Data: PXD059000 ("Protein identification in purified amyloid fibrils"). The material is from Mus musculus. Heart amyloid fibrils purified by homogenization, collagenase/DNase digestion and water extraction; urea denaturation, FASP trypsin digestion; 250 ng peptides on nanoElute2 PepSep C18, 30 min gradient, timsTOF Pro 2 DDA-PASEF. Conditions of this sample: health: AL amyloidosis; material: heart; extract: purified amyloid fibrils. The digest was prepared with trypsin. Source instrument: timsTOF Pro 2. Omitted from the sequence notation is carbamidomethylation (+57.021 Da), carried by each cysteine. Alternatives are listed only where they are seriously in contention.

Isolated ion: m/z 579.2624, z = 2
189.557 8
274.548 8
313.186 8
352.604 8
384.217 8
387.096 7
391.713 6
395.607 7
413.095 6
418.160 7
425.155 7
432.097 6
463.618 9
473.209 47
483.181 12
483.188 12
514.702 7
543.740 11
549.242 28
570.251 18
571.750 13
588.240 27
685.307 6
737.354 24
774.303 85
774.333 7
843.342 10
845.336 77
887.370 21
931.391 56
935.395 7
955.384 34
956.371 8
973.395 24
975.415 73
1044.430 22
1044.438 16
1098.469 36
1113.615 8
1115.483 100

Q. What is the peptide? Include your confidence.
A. IAQAGEDPHGY (secure, 99%)

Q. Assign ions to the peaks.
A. 473.209 y4, 588.240 y5, 774.303 y7, 845.336 y8, 973.395 y9, 1044.438 y10, 313.186 b3, 384.217 b4, 685.307 b7, 955.384 y9-H2O, 956.371 y9-NH3, 570.251 precursor-H2O^2+

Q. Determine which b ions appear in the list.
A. b3, b4 and b7.

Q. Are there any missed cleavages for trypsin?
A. No missed cleavages.

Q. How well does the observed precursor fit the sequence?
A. Theoretical m/z = 579.2647, thus error = -4.0 ppm.